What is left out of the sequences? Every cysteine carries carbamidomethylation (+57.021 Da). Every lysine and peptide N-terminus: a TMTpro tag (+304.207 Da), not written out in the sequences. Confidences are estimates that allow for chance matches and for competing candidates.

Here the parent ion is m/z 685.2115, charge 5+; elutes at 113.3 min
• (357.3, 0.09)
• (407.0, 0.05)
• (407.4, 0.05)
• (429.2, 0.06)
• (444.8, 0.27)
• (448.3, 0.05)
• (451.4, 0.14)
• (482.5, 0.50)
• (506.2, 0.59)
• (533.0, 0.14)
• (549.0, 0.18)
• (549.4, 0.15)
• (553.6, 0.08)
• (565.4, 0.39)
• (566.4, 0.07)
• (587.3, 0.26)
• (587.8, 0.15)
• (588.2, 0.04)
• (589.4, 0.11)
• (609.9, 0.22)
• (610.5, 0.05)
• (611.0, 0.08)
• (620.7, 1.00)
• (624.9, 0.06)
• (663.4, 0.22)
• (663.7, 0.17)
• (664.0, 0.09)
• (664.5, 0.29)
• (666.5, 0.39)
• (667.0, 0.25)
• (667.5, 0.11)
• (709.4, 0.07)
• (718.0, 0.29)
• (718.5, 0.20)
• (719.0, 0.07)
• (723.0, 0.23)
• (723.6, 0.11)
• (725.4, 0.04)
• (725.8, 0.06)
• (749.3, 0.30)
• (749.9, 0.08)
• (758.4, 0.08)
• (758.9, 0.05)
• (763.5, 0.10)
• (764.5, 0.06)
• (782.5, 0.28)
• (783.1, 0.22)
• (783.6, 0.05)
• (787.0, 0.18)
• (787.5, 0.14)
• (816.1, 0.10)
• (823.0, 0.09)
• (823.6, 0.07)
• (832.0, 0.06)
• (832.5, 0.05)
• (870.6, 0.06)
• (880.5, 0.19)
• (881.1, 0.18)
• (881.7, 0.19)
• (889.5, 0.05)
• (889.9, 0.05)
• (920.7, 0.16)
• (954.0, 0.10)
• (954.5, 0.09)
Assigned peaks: {"448.3": "b3++", "451.4": "y1", "533.0": "y7++", "553.6": "b5++", "565.4": "y2", "566.4": "y2 isotope", "609.9": "b6++", "624.9": "y9++", "664.5": "y3", "666.5": "b7++", "718.0": "y11++", "723.0": "b8++", "763.5": "y4", "764.5": "y4 isotope", "782.5": "y12++", "823.0": "b10++ or y13-H2O++", "832.0": "y13++", "880.5": "b11++ or y14-H2O++", "889.5": "y14++", "954.0": "y15++"}
ID: ASKPLLIIAEDVEGEALSTLVVNK
Confidence: 99%
Alternatives: n/a
Modifications: only the fixed ones | Theoretical neutral mass: 3421.0265 Da | Bond coverage: 16 of 23 | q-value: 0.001 | Protein: Chaperonin GroEL (groEL, A0A291QDT9) | Protein's organism: Streptomyces formicae

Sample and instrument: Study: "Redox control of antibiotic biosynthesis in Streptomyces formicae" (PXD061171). The analysed material came from Streptomyces formicae. The sample: material: whole-cell biomass; medium: SFM agar; time: 5 days growth. Enzymatic digestion was performed using trypsin. MS instrument: Orbitrap Eclipse | fragmentation: CID. Expect fragment mass errors of up to 0.5 m/z.